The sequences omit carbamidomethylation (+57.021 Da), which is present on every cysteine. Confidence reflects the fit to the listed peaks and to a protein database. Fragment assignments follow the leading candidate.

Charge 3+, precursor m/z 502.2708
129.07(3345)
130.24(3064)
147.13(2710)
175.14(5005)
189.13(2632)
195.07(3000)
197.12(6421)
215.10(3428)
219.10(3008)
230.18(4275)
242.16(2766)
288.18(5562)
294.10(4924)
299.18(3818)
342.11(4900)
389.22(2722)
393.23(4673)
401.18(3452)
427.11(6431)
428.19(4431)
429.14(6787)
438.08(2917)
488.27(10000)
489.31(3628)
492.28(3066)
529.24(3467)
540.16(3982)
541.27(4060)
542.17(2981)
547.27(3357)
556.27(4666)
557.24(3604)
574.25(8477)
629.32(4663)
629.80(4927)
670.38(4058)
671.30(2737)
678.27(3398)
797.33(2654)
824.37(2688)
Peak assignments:
  147.13 y(1) +K
  294.10 y(2) +M[+15.9949]
  393.23 y(3) +V
  492.28 y(4) +V
  629.80 y(11)²⁺
  342.11 b(6)²⁺
  129.07 y(1)-H2O
  219.10 a(2)
Putative IDs:
* VFGHLQSMLVVM[+15.9949]K - firm
Modifications: oxidation on M12
Chemical formula: C68H113N17O17S2
Monoisotopic mass: 1503.7942 Da
Mass error: -2.4 ppm
Cleavages seen: 6 of 12
Protein match: Argininosuccinate lyase (argH, Q118A3)
Organism: Trichodesmium erythraeum

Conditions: The specimen is from Trichodesmium erythraeum IMS101. Experimental condition: strain: IMS101. Protease used: trypsin. MS used: Orbitrap Fusion. Expect fragment mass errors of up to 0.5 m/z.